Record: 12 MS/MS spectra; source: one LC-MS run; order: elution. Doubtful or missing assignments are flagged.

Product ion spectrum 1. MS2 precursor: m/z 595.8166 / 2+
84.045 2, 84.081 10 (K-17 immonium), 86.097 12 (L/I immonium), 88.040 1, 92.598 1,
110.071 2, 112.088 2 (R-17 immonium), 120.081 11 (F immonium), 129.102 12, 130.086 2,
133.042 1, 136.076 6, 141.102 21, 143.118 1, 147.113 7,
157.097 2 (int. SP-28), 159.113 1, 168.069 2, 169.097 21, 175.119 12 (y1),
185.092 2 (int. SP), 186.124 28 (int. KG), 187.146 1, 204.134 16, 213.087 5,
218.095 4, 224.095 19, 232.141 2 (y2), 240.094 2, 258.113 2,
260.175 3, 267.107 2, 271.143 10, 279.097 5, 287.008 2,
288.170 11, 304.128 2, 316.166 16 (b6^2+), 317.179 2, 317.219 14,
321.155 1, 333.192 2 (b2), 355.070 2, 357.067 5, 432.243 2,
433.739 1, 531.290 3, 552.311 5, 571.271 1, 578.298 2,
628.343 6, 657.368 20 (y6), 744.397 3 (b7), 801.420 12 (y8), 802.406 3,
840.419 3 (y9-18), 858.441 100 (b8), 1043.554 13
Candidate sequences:
  (+57.02)-FKGGSPLNTGR, probability 60%
  FK(+57.02)GGSPLNTGR, probability 15%
Same sequence; the site is what is uncertain.

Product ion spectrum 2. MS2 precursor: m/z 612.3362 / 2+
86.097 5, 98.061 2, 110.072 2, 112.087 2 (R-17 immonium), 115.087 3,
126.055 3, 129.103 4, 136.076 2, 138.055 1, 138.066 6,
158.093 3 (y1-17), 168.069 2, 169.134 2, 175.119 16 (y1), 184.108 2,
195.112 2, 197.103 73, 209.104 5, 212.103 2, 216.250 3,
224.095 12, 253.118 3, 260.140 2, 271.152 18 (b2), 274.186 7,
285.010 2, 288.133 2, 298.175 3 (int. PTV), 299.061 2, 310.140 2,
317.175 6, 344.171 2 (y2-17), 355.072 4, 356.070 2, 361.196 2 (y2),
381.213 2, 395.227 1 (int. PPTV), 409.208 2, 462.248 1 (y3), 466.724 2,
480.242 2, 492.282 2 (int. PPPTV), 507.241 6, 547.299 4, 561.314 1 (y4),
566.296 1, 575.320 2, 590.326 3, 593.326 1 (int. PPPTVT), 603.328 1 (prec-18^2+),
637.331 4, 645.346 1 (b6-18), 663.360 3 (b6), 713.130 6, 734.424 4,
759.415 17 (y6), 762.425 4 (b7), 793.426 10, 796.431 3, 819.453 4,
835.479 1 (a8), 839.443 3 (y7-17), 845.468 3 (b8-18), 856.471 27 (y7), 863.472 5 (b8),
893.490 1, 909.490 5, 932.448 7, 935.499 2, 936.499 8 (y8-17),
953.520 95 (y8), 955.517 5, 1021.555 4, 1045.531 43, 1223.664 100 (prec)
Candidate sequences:
  (+57.02)-GRPPPTVTWR, probability 70%

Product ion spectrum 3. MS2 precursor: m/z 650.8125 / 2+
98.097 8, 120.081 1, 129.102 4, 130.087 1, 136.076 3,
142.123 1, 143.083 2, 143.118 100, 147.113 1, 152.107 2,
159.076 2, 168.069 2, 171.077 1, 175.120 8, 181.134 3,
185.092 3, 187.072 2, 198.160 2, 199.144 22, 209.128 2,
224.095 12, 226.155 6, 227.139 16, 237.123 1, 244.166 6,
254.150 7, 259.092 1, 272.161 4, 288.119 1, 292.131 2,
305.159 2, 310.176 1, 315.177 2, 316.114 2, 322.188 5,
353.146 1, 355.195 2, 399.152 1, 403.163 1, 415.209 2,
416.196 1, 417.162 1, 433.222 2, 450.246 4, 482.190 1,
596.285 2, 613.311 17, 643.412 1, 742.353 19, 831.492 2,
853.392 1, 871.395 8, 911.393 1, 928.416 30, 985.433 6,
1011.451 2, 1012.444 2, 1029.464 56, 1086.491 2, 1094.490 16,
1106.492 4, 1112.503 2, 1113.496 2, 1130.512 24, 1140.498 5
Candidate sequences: unidentified

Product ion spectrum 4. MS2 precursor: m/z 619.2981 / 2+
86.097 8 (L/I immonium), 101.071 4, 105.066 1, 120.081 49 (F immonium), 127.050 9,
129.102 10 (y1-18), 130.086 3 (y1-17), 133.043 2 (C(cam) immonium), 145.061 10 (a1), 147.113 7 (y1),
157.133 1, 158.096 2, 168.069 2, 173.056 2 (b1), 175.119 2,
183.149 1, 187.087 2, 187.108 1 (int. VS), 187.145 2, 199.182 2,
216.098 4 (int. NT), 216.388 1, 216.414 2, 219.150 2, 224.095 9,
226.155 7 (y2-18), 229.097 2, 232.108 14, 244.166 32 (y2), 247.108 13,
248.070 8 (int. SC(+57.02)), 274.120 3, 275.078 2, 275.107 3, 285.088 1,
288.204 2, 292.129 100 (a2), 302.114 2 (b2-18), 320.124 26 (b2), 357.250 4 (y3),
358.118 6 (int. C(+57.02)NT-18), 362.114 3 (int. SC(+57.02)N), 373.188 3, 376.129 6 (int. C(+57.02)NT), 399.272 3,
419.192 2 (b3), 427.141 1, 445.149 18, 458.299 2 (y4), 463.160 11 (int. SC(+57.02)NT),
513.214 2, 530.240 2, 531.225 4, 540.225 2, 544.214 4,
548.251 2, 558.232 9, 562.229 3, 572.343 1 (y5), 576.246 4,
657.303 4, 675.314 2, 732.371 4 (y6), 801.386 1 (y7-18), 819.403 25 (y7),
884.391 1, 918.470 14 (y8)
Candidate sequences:
  (+57.02)-DFVSC(+57.02)NTLPK, probability 85%
  D(+57.02)FVSC(+57.02)NTLPK, probability 5%
Same sequence; the site is what is uncertain.
Modified residues: carbamidomethylation on the N-terminus and carbamidomethylation on C5; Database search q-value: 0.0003; Protein match: Myeloperoxidase (Mpo, P11247); Position in protein: 700-709

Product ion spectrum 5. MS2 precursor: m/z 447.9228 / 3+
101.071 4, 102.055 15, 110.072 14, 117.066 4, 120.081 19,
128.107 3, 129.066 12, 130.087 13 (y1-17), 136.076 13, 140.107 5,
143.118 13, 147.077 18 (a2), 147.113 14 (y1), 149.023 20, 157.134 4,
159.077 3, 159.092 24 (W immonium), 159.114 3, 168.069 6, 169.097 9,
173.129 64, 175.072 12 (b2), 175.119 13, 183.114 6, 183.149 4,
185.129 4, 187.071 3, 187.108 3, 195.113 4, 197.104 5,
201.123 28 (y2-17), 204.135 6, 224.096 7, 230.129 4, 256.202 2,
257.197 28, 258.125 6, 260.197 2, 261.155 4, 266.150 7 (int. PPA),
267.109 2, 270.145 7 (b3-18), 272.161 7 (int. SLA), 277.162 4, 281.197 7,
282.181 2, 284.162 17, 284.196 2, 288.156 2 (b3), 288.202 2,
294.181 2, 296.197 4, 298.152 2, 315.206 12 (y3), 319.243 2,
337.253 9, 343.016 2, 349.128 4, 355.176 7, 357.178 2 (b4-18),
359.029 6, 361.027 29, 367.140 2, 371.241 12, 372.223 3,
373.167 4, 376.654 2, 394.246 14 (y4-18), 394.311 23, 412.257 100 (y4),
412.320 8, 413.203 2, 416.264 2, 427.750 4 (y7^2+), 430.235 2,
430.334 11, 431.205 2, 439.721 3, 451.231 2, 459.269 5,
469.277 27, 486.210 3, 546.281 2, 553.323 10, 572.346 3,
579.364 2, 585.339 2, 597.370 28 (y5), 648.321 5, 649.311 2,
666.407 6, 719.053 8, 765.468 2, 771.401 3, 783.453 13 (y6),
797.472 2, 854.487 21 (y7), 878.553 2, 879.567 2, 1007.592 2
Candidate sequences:
  SSISLAWK(+57.02)PPAK, probability 75%

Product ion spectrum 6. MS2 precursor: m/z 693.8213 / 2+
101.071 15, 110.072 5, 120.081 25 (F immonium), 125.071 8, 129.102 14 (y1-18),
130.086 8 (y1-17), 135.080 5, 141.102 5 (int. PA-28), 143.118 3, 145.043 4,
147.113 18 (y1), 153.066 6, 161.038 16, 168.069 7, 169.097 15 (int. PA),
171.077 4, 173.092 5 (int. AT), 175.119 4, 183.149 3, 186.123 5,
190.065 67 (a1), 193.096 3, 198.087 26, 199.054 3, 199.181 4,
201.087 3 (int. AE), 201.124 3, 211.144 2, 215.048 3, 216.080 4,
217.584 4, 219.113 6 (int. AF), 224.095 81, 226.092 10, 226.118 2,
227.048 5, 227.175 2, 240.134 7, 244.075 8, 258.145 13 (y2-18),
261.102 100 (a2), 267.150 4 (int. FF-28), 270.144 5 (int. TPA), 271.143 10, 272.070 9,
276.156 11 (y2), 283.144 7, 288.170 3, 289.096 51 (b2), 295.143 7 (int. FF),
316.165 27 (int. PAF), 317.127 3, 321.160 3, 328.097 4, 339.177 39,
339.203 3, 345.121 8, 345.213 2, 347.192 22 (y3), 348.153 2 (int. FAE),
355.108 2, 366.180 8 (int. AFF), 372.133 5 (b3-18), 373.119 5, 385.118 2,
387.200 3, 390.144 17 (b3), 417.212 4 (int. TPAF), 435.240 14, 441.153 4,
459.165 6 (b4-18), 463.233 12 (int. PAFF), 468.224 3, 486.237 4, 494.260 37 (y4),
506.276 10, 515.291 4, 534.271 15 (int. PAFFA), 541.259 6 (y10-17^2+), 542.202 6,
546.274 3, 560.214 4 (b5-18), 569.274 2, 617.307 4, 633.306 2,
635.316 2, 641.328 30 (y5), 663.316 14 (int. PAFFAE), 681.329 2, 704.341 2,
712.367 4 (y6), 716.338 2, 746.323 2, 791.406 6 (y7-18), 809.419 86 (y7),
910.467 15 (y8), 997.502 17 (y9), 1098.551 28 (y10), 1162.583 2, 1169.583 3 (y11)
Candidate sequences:
  (+57.02)-C(+57.02)ATSTPAFFAEK, probability 70%

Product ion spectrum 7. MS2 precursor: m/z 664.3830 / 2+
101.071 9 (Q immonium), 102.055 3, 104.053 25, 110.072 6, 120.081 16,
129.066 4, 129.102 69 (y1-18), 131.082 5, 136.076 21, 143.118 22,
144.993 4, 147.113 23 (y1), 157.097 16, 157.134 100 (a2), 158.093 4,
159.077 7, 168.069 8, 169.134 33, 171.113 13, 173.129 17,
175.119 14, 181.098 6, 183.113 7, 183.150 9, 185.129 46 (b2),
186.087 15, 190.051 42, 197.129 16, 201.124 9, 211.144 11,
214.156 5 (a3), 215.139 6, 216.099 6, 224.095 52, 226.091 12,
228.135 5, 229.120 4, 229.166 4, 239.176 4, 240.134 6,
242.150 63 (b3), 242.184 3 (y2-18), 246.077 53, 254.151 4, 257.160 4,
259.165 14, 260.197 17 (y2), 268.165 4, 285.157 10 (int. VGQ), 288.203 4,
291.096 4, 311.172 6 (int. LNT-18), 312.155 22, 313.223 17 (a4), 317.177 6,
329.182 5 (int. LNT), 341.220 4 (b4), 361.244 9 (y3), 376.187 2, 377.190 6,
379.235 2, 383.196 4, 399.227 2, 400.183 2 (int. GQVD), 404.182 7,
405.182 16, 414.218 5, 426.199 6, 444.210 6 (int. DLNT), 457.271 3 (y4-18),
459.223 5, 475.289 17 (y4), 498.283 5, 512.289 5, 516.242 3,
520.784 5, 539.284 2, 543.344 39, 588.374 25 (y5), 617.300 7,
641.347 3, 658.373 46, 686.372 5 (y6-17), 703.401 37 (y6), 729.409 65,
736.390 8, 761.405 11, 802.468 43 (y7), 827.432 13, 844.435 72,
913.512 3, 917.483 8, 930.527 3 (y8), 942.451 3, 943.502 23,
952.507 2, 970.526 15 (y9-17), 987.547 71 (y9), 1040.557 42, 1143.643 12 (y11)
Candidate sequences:
  AIGVGQVDLNTLK, probability 99%
Modified residues: none; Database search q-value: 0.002

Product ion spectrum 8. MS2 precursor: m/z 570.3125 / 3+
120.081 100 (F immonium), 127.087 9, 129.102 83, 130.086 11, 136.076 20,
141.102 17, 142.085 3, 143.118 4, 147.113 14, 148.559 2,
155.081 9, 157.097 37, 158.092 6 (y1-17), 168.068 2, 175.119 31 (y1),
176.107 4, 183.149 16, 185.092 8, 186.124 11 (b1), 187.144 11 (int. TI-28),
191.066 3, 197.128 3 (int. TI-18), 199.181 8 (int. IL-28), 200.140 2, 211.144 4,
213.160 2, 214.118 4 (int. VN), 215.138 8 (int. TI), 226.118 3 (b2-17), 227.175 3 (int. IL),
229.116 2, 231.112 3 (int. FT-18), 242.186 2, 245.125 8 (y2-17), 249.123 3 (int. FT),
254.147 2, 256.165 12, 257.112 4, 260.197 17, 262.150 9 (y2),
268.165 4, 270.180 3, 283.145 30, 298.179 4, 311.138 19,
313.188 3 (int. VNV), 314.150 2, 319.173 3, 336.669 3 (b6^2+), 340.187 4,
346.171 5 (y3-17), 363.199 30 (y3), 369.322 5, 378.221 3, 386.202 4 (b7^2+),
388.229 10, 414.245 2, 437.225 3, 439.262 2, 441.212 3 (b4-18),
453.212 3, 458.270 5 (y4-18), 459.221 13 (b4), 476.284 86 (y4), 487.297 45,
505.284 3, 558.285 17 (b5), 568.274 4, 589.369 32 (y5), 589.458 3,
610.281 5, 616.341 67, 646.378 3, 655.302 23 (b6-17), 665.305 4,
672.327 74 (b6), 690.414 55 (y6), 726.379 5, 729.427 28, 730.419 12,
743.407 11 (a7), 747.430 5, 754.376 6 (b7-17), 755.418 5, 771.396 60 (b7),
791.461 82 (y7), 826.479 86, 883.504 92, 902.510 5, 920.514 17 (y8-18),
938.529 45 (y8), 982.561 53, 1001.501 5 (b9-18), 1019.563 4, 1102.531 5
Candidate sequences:
  (+57.02)-KGTDVNVFTTILTSR, probability 65%
  KGTD(+57.02)VNVFTTILTSR, probability 5%
Same sequence; the site is what is uncertain.

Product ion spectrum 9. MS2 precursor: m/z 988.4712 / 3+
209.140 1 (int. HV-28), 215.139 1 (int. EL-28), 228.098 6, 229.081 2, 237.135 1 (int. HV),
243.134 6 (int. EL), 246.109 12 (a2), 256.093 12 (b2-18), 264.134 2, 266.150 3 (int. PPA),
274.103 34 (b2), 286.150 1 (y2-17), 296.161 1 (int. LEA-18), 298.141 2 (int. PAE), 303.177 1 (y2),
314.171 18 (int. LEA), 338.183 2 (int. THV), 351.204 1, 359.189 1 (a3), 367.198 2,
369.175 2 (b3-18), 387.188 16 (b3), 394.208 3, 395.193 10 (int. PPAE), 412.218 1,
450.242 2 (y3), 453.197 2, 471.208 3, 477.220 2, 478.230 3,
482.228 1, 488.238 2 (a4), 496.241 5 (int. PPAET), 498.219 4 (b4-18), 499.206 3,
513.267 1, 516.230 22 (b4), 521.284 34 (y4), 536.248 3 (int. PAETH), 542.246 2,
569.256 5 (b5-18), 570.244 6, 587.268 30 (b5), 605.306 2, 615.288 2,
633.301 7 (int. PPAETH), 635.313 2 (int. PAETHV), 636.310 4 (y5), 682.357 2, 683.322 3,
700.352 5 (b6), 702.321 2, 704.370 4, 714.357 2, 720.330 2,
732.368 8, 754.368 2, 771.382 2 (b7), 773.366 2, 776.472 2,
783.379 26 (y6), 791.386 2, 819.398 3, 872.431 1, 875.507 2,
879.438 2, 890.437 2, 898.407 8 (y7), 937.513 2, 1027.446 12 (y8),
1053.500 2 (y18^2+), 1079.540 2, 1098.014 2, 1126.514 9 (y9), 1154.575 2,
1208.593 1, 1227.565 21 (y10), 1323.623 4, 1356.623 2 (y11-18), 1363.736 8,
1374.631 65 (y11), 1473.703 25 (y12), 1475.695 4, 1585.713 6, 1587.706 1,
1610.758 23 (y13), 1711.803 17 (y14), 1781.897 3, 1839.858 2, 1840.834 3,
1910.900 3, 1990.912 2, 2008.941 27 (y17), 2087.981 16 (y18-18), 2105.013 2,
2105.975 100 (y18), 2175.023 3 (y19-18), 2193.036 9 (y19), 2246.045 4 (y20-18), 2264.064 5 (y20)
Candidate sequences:
  (+57.02)-SELEAIASPPAETHVFTVEDFDAFQR, probability 65%
  SE(+57.02)LEAIASPPAETHVFTVEDFDAFQR, probability 5%
Same sequence; the site is what is uncertain.

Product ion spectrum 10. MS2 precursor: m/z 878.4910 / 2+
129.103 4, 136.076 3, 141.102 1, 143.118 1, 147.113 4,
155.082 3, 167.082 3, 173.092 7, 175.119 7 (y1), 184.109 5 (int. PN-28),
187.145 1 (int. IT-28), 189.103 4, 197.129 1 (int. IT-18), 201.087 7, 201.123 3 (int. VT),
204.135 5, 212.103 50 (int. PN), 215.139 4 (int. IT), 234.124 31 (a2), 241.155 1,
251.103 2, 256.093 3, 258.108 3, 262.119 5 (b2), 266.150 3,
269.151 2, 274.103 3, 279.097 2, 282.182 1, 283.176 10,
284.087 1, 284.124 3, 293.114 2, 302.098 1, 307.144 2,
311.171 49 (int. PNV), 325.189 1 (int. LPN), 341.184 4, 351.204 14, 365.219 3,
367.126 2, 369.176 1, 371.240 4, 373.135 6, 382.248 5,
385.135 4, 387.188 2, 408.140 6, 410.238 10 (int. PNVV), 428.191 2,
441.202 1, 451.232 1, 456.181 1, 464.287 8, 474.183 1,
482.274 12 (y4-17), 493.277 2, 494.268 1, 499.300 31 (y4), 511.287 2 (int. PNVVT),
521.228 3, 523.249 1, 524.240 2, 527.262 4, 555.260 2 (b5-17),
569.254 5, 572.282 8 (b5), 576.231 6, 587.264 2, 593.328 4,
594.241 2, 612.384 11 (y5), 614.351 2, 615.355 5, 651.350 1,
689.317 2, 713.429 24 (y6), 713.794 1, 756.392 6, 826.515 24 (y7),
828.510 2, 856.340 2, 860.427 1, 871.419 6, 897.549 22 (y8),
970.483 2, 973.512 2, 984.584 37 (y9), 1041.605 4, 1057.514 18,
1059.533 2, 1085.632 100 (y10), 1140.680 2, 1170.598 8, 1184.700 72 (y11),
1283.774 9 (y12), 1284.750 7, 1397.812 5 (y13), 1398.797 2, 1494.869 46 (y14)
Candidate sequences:
  (+57.02)-GFPNVVTSAITLPNIR, probability 65%

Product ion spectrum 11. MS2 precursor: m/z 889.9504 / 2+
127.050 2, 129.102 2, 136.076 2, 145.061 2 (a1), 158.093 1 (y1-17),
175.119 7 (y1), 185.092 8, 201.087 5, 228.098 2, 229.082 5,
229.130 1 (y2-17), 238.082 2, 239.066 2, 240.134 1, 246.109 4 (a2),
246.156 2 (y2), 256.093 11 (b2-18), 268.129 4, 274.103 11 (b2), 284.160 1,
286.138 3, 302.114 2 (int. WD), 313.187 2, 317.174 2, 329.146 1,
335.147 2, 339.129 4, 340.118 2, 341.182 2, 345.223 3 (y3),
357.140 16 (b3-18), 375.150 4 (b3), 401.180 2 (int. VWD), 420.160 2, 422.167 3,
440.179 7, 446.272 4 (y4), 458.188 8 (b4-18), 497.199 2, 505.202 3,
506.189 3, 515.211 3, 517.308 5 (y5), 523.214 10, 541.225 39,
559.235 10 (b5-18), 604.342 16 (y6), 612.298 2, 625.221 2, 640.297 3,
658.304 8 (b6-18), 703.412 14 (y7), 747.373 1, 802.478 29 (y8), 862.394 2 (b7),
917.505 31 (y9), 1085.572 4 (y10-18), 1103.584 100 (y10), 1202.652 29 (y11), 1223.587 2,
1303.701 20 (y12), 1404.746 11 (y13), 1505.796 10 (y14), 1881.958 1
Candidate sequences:
  (+57.02)-DTTTTVWDVVSATVAR, probability 70%

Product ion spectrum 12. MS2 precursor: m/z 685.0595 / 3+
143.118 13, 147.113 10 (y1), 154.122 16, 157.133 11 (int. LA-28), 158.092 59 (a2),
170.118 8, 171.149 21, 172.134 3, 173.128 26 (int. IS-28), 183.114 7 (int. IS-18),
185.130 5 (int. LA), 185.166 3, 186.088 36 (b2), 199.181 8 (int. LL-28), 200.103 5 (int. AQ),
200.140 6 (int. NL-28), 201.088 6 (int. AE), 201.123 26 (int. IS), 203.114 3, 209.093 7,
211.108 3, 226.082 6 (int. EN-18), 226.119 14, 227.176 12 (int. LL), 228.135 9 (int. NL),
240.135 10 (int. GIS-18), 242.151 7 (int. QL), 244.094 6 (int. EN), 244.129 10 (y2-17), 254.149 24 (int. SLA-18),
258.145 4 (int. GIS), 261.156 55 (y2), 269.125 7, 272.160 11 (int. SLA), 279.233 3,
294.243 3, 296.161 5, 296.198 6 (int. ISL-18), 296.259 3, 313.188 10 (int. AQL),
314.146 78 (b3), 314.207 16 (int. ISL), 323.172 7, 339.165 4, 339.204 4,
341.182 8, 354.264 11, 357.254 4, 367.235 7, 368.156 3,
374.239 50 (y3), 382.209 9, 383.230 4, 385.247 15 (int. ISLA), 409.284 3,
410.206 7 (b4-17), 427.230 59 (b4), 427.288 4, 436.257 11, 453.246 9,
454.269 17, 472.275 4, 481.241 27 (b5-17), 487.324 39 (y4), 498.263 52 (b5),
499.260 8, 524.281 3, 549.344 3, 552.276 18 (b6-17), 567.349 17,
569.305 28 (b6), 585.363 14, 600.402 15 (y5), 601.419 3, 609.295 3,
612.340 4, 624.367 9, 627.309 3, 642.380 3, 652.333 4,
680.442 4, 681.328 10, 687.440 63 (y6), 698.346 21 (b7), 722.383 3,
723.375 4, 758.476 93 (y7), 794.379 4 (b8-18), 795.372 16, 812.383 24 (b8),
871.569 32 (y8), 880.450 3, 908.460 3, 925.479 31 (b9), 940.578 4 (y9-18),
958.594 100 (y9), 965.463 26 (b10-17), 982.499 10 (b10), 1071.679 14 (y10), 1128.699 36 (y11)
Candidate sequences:
  (+57.02)-GAQLAAENLGISLASLLLNK, probability 70%

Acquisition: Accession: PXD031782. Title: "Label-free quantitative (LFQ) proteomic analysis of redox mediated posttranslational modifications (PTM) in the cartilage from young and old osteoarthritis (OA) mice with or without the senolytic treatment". Origin (species): Mus musculus. Recorded for this sample: strain: C57BL/6; material: knee joint cartilage; health: osteoarthritis (anterior cruciate ligament transection). Digestion of the proteins employed trypsin. Analysis was carried out on Q Exactive HF.